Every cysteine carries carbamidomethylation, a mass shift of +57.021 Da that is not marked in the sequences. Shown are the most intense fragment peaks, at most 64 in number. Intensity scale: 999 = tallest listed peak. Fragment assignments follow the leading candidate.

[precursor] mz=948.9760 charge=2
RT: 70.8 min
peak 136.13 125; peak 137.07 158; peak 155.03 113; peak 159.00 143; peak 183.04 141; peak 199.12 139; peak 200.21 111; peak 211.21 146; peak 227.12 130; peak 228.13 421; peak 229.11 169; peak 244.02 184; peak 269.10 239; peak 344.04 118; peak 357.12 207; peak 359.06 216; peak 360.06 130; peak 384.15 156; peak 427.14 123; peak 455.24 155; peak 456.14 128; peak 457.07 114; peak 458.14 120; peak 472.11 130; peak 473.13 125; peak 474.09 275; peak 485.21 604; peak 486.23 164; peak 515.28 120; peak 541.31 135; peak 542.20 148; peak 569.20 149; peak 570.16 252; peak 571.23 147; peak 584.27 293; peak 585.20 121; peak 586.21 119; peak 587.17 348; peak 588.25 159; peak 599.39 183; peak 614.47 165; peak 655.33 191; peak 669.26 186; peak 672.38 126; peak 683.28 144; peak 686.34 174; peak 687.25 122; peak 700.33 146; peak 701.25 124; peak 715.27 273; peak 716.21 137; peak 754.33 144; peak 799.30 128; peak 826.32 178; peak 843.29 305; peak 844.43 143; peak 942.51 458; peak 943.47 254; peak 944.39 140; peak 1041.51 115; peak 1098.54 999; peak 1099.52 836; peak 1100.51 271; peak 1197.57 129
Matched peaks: 137.07 -> y1-H2O, 155.03 -> y1, 228.13 -> b2, 269.10 -> y2, 357.12 -> b3, 384.15 -> y3, 472.11 -> b4, 485.21 -> y4, 486.23 -> y4 isotope, 569.20 -> b5-H2O, 570.16 -> b5-NH3, 584.27 -> y5, 585.20 -> y5 isotope, 587.17 -> b5, 588.25 -> b5 isotope, 599.39 -> y11++, 683.28 -> b6-NH3, 700.33 -> b6, 715.27 -> y6, 716.21 -> y6 isotope, 799.30 -> b7, 826.32 -> y7-NH3 or y15-H2O++, 843.29 -> y7, 844.43 -> y7 isotope, 942.51 -> y8, 943.47 -> y8 isotope, 1041.51 -> y9, 1098.54 -> y10, 1099.52 -> y10 isotope, 1197.57 -> y11
Peptide matches:
1. LNEDDLVGVVQMVTDNK[Label:13C(6)15N(2)] (99%)
Molecular formula: C73[13C]6H133N19[15N]2O30S
Backbone bonds with an ion: 15 of 16
Protein match: Transcription initiation factor TFIID subunit 14 (TAF14, P35189)
Location: 189-205
Species: Saccharomyces cerevisiae
Order not fixed by the main ion series: L1-N2

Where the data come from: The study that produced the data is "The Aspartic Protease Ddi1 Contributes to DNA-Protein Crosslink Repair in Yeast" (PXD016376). Sample: Saccharomyces cerevisiae. Chromatin pellets in 8 M urea, reduced/alkylated, Benzonase plus LysC then trypsin digestion, C18 desalting; 50 cm C18 nano-LC (nLC1000) on Orbitrap Fusion, HCD/EThcD fragmentation, ion-trap MS/MS, SILAC quantification. Recorded for this sample: material: chromatin fraction. Peptides were produced with trypsin as the protease. Instrument: Orbitrap Fusion, HCD. Fragment tolerance: 0.5 m/z.